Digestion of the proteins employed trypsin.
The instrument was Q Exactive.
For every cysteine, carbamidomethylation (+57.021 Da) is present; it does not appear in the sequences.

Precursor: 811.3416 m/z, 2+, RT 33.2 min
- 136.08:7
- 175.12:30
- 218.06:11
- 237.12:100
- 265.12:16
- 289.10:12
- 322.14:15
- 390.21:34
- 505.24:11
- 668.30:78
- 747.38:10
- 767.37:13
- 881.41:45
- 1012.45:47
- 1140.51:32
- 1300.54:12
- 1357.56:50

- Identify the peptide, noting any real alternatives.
  TYGCQMNVYDSQR - 0.99

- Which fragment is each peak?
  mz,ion
136.08,imm(Y)
175.12,y1+
218.06,int(GC)
237.12,a2+
265.12,b2+
289.10,int(CQ)
322.14,b3+
390.21,y3+
505.24,y4+
668.30,y5+
767.37,y6+
881.41,y7+
1012.45,y8+
1140.51,y9+
1300.54,y10+
1357.56,y11+

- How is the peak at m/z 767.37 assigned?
  For m/z 767.37, the assignment is y6+: the last 6 residues (VYDSQR), charge 1+.

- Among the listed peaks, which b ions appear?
  b2 and b3.

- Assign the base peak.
  m/z 237.12 is assigned as a2+, that is, the first 2 residues (TY), charge 1+, minus CO.

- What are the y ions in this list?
  y1, y3, y4, y5, y6, y7, y8, y9, y10 and y11.